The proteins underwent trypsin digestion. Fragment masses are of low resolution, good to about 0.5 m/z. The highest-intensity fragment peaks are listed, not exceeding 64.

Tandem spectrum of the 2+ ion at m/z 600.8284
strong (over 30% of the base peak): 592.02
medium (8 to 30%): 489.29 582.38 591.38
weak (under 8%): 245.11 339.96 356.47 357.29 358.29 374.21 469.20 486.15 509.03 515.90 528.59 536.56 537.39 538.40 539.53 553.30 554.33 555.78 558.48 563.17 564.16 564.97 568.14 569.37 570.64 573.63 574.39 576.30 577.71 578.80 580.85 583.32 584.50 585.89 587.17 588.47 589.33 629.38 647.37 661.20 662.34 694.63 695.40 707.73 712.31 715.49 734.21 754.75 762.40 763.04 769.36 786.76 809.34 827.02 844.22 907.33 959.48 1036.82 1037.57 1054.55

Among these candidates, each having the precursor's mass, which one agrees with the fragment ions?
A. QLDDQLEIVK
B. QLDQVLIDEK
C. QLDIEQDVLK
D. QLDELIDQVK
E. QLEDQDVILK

Option D.

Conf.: 0.99
Fragment annotation: 374.21 = y3; 489.29 = y4; 715.49 = y6; 959.48 = y8; 469.20 = b4-NH3; 582.38 = b5-NH3; 695.40 = b6-NH3; 809.34 = b7-H2O; 1037.57 = b9-NH3; 592.02 = precursor-H2O++; 583.32 = b5-NH3 iso1